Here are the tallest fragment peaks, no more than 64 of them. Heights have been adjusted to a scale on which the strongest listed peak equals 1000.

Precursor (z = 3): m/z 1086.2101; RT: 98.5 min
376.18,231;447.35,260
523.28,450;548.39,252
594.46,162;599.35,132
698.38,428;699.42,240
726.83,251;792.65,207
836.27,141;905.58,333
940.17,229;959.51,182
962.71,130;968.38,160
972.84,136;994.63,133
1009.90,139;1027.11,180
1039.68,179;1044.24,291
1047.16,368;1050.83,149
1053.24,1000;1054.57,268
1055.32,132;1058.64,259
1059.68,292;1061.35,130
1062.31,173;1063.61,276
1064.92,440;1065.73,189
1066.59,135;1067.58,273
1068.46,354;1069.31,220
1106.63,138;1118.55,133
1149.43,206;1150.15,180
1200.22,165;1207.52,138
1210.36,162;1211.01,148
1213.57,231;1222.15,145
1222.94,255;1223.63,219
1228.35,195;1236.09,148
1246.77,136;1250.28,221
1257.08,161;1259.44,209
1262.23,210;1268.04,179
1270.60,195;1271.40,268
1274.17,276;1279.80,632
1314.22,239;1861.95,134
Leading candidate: [TMT6plex]-HTGPGILSM[Oxidation]ANAGPNTNGSQFFIC[Trioxidation]TAK[TMT6plex]
Estimated confidence: fairly high, 85%
Precursor mass error: +0.8 ppm
Matched intensity: 25%
Taxon: Homo sapiens
Neutral mass: 3255.608 Da
Order not fixed by the main ion series: H1-L7, S8-M9, A10-A12, P14-N17, S19-Q20, F22-I23
Peaks accounted for: y1 = 376.18; y2 = 447.35; y3 = 548.39; y4 = 699.42; y6 = 959.51; y7 = 1106.63; y15 = 1861.95; y18^2 = 1059.68; b7 = 905.58; b12^2 = 698.38; b13^2 = 726.83; b17^2 = 940.17; b18^2 = 968.38; b23^2 = 1279.80

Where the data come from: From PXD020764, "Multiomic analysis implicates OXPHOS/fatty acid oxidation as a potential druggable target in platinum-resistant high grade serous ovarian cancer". The sample originates from Homo sapiens. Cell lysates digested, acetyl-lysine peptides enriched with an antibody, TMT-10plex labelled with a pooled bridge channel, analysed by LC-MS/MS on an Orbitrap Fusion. enzyme=trypsin. Precursors were fragmented using CID; instrument: Orbitrap Fusion. Expect fragment mass errors of up to 0.5 m/z.